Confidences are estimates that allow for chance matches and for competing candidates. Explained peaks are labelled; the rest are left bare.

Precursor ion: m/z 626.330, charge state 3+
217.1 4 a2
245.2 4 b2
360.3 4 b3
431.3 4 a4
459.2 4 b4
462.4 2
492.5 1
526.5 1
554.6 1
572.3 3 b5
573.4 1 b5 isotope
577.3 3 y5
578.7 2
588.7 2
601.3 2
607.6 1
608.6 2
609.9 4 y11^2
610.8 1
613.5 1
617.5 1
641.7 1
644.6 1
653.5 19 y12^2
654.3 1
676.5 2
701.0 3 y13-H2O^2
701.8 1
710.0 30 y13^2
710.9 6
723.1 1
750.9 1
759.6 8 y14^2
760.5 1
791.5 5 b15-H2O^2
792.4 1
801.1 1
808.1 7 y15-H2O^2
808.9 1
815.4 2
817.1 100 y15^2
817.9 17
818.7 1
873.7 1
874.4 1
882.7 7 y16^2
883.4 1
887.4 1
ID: LMDVISPTDKTVDALMK [near certain, 99%]
Modifications: none; Formula: C81H141N19O27S2; Explained intensity: 77%; Bonds covered: 7 of 16; Observed mass: 1875.968 Da

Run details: Proteolytic enzyme: trypsin. Fragment tolerance: 0.5 m/z.